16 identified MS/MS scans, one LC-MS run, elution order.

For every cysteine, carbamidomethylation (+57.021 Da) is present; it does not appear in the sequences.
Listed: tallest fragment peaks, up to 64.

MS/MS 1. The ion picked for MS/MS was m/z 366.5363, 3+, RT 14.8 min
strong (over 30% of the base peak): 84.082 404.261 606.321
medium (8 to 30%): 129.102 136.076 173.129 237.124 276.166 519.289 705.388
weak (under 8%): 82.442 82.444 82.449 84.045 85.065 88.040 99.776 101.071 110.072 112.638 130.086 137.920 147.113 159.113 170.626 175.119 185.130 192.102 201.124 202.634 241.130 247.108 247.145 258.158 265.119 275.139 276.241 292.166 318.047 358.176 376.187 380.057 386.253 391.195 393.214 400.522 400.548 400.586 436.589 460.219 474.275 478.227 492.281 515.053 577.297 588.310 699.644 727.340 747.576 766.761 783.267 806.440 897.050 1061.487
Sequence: KYTVSDTRK
Certainty: confident, 99%
Identified fragments: imm(K-NH3) (84.082), imm(D) (88.040), y1-H2O (129.102), y1-NH3 (130.086), imm(Y) (136.076), y1 (147.113), y3^2 (202.634), b2-NH3 (275.139), b2 (292.166), b3-NH3 (376.187), y3-H2O (386.253), b3 (393.214), y3 (404.261), b4-H2O (474.275), b4 (492.281), y4 (519.289), y5-H2O (588.310), y5 (606.321), y6 (705.388), y7 (806.440)

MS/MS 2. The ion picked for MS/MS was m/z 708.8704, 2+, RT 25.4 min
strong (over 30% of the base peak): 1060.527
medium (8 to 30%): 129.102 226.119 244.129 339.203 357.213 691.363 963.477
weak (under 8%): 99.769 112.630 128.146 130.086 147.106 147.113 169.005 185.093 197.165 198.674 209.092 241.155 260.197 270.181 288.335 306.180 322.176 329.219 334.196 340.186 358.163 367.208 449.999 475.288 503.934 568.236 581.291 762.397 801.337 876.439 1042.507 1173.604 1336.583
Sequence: DKLPSNASESQLK
Certainty: confident, 99%
Identified fragments: y1-H2O (129.102), y1-NH3 (130.086), y1 (147.113), int. PS (185.093), b2-H2O (226.119), b2 (244.129), y2 (260.197), a3 (329.219), b3-H2O (339.203), b3-NH3 (340.186), b3 (357.213), y4 (475.288), y6 (691.363), y7 (762.397), y8 (876.439), y9 (963.477), y10-H2O (1042.507), y10 (1060.527), y11 (1173.604)

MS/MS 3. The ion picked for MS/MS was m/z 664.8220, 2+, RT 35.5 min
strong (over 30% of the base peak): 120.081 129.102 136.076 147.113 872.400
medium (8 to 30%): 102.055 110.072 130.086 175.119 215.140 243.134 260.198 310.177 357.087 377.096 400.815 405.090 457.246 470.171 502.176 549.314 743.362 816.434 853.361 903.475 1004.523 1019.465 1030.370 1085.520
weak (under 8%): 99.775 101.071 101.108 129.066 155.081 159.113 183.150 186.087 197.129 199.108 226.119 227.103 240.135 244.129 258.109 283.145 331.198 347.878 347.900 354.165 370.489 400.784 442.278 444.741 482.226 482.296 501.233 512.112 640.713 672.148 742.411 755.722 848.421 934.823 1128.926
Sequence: KDEQELEFYK
Certainty: confident, 99%
Identified fragments: imm(Q) (101.071), a1 (101.108), imm(E) (102.055), imm(F) (120.081), y1-H2O (129.102), y1-NH3 (130.086), imm(Y) (136.076), y1 (147.113), int. EL-CO (215.140), b2-H2O (226.119), b2-NH3 (227.103), int. EL (243.134), b2 (244.129), int. EQ (258.109), y2 (310.177), y3 (457.246), b4 (501.233), int. DEQE (502.176), b6 (743.362), b7 (872.400), b8 (1019.465), y8 (1085.520)

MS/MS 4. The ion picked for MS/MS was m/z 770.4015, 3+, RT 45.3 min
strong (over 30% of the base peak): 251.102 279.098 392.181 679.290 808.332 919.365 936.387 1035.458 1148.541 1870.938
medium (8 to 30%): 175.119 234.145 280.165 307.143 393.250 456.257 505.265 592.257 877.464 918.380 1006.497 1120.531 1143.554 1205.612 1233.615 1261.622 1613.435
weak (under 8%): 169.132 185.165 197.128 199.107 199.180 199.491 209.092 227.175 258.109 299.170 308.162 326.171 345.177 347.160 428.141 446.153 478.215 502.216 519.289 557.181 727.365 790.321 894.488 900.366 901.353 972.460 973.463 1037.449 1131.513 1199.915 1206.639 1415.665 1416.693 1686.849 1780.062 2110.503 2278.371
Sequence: EPVLPSSTEYAQLPQGRPPSR
Certainty: fairly confident, 90%
Identified fragments: y1 (175.119), a2 (199.107), b2-H2O (209.092), b3-H2O (308.162), b3 (326.171), y4 (456.257), y8-NH3 (877.464), y8 (894.488), y15 (1686.849), y17 (1870.938)
Apparently also in the isolation window: DYLLVQESNDESK, 2+, precursor 770.36. Ions: y2 (234.145), b2 (279.098), b3 (392.181), y4 (478.215), b4 (505.265), y5 (592.257), y6 (679.290), y7 (808.332), y8 (936.387), y9 (1035.458), y10 (1148.541), y11 (1261.622)

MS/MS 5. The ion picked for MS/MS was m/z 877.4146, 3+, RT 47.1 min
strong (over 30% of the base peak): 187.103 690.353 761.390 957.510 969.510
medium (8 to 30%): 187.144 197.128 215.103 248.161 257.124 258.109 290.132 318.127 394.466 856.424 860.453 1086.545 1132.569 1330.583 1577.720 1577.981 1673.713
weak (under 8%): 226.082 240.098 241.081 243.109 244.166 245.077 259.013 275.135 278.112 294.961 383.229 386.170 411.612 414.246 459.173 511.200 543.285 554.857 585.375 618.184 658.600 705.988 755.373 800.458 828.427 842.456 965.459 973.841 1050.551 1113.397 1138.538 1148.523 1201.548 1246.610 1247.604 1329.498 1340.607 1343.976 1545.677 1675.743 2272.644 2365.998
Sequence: DVEDEEDWIREKEPVAGSTNVGR
Certainty: fairly confident, 90%
Identified fragments: int. PV (197.128), b2 (215.103), int. ED (245.077), int. REK (414.246), b4 (459.173), int. REKE (543.285), y7 (690.353), y8 (761.390), y9-H2O (842.456), y9 (860.453), y10 (957.510), y11 (1086.545), b13 (1673.713)

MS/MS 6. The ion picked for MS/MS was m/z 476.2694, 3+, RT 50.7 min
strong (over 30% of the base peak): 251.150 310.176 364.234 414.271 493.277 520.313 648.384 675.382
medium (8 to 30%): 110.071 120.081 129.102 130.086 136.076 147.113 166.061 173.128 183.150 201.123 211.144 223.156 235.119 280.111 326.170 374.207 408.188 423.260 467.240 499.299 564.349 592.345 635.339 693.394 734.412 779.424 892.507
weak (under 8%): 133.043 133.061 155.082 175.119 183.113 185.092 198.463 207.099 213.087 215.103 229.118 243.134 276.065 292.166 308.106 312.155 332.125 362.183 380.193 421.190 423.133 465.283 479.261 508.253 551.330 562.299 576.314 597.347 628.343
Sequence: LHLEVTVDPIYK
Certainty: confident, 99%
Identified fragments: imm(H) (110.071), y1-H2O (129.102), y1-NH3 (130.086), imm(Y) (136.076), y1 (147.113), int. VT-CO (173.128), int. VT-H2O (183.113), int. PI-CO (183.150), int. DP-CO (185.092), int. VT (201.123), int. PI (211.144), int. DP (213.087), int. VD (215.103), a2 (223.156), int. EV (229.118), int. LE (243.134), b2 (251.150), y2-H2O (292.166), y2 (310.176), int. VDP (312.155), int. DPI (326.170), int. HLE-H2O (362.183), b3 (364.234), int. PIY (374.207), int. HLE (380.193), y3 (423.260), a4 (465.283), int. HLEV (479.261), b4 (493.277), y4 (520.313), a5 (564.349), b5 (592.345), y5 (635.339), b6-H2O (675.382), b6 (693.394), y6 (734.412)

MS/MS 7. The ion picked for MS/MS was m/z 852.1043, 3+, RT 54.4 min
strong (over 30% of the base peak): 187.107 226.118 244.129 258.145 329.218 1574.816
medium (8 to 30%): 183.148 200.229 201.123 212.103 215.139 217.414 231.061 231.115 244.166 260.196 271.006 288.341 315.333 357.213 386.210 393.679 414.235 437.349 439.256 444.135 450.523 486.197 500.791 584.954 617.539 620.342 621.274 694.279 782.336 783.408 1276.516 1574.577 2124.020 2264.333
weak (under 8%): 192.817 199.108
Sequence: VSGIIETTRPDNVNFQYQTMIK
Certainty: fairly confident, 90%
Identified fragments: b2 (187.107), b3-H2O (226.118), b3 (244.129), int. SGI (258.145), y2 (260.196), a4 (329.218), b4 (357.213), y5 (620.342), y6 (783.408)

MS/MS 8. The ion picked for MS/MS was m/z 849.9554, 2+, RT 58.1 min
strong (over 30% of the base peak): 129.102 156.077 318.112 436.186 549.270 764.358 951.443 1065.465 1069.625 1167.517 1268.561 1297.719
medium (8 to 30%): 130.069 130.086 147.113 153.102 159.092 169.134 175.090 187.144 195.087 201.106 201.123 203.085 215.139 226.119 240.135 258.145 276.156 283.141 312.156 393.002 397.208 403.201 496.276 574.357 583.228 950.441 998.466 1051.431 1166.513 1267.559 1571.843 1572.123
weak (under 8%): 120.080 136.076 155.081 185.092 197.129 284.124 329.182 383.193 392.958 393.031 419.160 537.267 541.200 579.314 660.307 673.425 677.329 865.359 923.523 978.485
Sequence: GSIGSPMPGELVTINVK
Certainty: fairly confident, 90%
Identified fragments: y1-H2O (129.102), y1-NH3 (130.086), y1 (147.113), b3-H2O (240.135), b3 (258.145), y5 (574.357), y6 (673.425), y10 (1069.625), y12 (1297.719)
Apparently also in the isolation window: MADLTTDWSQLCEK, 2+, precursor 849.38. Ions: b2 (203.085), y2 (276.156), b3 (318.112), y3 (436.186), y4 (549.270), y5 (677.329), y6 (764.358), y7 (950.441), y8 (1065.465), y9 (1166.513), y10 (1267.559)

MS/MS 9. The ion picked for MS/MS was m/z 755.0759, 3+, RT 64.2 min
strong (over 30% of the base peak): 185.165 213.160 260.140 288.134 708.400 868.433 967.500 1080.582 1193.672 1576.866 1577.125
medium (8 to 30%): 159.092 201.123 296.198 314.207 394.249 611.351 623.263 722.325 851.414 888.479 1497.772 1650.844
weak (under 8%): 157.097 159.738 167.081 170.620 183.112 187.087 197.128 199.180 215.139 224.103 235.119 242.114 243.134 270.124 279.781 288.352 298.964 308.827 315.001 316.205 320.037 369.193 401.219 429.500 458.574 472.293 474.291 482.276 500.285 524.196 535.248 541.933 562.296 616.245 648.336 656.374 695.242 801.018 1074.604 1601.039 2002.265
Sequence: IVTWLGPSSELLVCPHEVVK
Certainty: confident, 99%
Identified fragments: imm(W) (159.092), int. VT-H2O (183.112), a2 (185.165), int. VT (201.123), b2 (213.160), int. EL-CO (215.139), int. GPS-H2O (224.103), int. PH (235.119), int. GPS (242.114), int. EL (243.134), int. TW-CO (260.140), int. TW-H2O (270.124), int. TW (288.134), b3-H2O (296.198), b3 (314.207), int. TWL (401.219), a4 (472.293), y4 (474.291), b4-H2O (482.276), b4 (500.285), int. PHEVV (562.296), y5 (611.351), y6 (708.400), y7-NH3 (851.414), y7 (868.433), y8 (967.500), y9 (1080.582), y10 (1193.672), y15 (1650.844)

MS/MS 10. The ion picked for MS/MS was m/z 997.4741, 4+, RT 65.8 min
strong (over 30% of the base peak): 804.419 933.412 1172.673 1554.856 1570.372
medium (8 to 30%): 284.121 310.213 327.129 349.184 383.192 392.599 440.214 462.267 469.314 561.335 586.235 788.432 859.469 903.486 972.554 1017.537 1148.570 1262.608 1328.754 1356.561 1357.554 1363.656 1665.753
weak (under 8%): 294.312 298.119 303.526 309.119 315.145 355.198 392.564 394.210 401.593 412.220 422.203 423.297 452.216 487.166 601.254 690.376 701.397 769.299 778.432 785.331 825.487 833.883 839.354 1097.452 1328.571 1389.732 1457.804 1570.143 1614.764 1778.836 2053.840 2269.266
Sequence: EVYHGQHDNEFPLVIWQTGSGTQTNMNVNEVLSSR
Certainty: fairly confident, 90%
Identified fragments: int. PLV (310.213), y3 (349.184), int. PLVI (423.297), y4 (462.267), y5 (561.335), y6 (690.376), y7 (804.419), y8 (903.486), y9 (1017.537), y10 (1148.570), y11 (1262.608), a11 (1328.571), b11 (1356.561), b11 iso1 (1357.554), y12 (1363.656), b14 (1665.753), b15 (1778.836)

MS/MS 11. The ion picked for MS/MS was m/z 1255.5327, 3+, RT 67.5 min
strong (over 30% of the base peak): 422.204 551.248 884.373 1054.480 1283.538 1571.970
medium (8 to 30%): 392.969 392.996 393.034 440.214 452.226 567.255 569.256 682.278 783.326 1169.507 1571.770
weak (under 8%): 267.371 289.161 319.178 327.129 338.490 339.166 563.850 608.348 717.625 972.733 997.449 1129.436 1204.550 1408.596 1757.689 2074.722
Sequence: QINTEYDESFLSHTNIDDNNMNDGITTDDYNR
Certainty: fairly confident, 90%
Identified fragments: y2 (289.161), b3-NH3 (339.166), b4-NH3 (440.214), y3 (452.226), y4 (567.255), b5-NH3 (569.256), y5 (682.278), y6 (783.326), y7 (884.373), y8 (997.449), y9 (1054.480), y10 (1169.507), y11 (1283.538), y15 (1757.689)

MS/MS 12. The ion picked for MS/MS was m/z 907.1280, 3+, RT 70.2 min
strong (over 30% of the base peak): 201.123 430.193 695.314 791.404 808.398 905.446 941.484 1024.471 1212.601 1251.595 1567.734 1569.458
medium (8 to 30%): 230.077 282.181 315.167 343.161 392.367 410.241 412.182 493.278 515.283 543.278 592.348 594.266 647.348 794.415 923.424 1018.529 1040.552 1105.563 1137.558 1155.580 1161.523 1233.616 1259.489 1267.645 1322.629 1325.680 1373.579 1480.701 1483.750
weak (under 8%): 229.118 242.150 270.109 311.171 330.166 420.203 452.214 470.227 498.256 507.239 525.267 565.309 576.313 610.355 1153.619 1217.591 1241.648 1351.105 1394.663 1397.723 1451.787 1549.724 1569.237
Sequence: SINDIPAIQTVSSAANLTDITSSNMR
Certainty: confident, 99%
Identified fragments: b2 (201.123), int. DI (229.118), int. ND (230.077), int. IQ (242.150), int. IPA (282.181), b3 (315.167), int. IND (343.161), int. PAIQ (410.241), b4-H2O (412.182), y3 (420.203), b4 (430.193), y4 (507.239), a5 (515.283), b5-H2O (525.267), b5 (543.278), y5 (594.266), int. PAIQTV (610.355), y6 (695.314), y7 (808.398), y8 (923.424), y9 (1024.471), y10 (1137.558), y11 (1251.595), y12 (1322.629), b14 (1397.723), y14 (1480.701), y15-H2O (1549.724), y15 (1567.734)
Apparently also in the isolation window: TVESALGDVFFAAQTTR, 2+, precursor 906.96. Ions: b3 (330.166), y5 (576.313), y6 (647.348), y7 (794.415), y8 (941.484), y9 (1040.552), y10 (1155.580), y11 (1212.601), y12 (1325.680), y14 (1483.750)

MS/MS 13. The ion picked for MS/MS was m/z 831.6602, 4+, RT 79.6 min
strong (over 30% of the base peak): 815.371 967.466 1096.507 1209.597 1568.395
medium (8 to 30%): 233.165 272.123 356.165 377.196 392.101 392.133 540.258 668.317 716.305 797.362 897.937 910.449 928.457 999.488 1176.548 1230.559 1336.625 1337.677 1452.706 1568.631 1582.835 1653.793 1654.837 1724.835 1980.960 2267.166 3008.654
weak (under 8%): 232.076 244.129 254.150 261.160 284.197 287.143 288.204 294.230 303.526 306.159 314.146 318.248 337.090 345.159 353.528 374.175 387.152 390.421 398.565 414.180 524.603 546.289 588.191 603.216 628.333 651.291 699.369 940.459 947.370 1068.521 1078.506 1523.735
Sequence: VIAGGGACEIACALSVAAEADKIEGLEQYAMR
Certainty: confident, 99%
Identified fragments: int. AC (232.076), int. DK (244.129), int. AAE (272.123), b3 (284.197), y2 (306.159), int. IAC (345.159), y3 (377.196), int. AEAD (387.152), y4 (540.258), y5-NH3 (651.291), y5 (668.317), y6 (797.362), b9 (815.371), y16^2 (897.937), y7 (910.449), b10 (928.457), y8 (967.466), b11 (999.488), y9-H2O (1078.506), y9 (1096.507), y10 (1209.597), b13 (1230.559), y11 (1337.677), y12 (1452.706), y13 (1523.735), b18-H2O (1653.793), y18 (1980.960)

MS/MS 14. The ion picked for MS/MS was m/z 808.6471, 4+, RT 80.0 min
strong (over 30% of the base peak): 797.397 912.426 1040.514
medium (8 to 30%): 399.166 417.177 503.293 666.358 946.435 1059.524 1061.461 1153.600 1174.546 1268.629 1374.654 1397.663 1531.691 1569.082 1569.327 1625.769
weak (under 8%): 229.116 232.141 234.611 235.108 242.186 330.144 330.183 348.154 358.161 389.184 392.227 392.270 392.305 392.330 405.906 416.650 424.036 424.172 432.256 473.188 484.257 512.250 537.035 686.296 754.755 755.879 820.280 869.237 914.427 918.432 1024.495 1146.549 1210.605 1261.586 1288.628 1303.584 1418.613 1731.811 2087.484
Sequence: EAFSLIDQNRDGFIDIEDLKDMYASLGR
Certainty: fairly confident, 90%
Identified fragments: int. ID (229.116), y2 (232.141), int. FS (235.108), int. LK (242.186), b3-H2O (330.144), b3 (348.154), int. DIE (358.161), b4-H2O (417.177), y4 (432.256), int. DIED (473.188), y5 (503.293), y9-NH3^2 (512.250), y6 (666.358), y13^2 (755.879), y7 (797.397), y8 (912.426), y9 (1040.514), y10 (1153.600), y11 (1268.629), y12 (1397.663), y14 (1625.769)

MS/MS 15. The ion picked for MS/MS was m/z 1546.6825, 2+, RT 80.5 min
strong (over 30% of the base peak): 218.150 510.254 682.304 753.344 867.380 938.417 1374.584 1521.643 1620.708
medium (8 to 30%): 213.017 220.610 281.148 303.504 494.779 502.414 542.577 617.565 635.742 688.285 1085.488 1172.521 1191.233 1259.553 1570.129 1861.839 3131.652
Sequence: ITTSEDGEFSYLEVFDSSFANAGDYEAK
Certainty: fairly confident, 90%
Identified fragments: y2 (218.150), y4 (510.254), y6 (682.304), y7 (753.344), y8 (867.380), y9 (938.417), y10 (1085.488), y11 (1172.521), y12 (1259.553), y13 (1374.584), y14 (1521.643), y15 (1620.708)

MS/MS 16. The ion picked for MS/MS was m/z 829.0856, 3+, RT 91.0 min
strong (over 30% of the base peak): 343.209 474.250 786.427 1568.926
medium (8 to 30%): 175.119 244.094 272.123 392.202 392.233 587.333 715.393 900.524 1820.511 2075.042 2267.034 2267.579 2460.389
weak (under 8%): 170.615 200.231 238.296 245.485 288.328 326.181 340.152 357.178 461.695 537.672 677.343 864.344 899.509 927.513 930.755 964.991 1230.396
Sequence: GVDLDQLLDM[Oxidation]NLDQIAQLMPAR
Certainty: fairly confident, 90%
Identified fragments: y1 (175.119), int. DQ (244.094), b3 (272.123), y3-NH3 (326.181), y3 (343.209), int. LDQ (357.178), y4 (474.250), y5 (587.333), y6 (715.393), y7 (786.427), y8 (899.509)

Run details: Species sampled: Schistosoma mansoni. Sample details: material: esophageal fragment; time: adult, 45 days after mouse infection. Proteins were cut into peptides with trypsin.